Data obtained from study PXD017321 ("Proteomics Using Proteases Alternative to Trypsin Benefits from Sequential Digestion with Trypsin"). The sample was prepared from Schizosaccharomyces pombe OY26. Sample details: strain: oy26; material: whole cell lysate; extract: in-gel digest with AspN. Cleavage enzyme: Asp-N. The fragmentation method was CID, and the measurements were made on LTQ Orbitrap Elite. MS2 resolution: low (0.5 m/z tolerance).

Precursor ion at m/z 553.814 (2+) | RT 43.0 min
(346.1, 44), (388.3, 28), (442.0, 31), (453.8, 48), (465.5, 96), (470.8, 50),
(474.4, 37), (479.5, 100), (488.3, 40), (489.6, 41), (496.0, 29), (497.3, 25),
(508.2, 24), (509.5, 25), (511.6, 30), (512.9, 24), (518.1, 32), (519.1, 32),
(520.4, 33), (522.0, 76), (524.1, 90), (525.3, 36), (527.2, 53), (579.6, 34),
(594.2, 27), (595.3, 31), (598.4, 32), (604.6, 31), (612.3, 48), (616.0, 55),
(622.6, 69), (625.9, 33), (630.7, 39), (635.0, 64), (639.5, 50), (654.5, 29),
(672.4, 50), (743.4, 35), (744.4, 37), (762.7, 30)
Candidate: EAYAKAKNVI
Chance of being right: 99%
Intensity explained: 8%; Backbone bonds with an ion: 3 of 9; Protein match: Eukaryotic translation initiation factor 3 subunit A (tif32, O74760); Position in protein: 761-770; Cleavage: one end was not made by the enzyme; Residues whose order the peaks leave open: E1-A2, K5-I10
Ion assignments: 453.8: y8++, 672.4: y6, 743.4: y7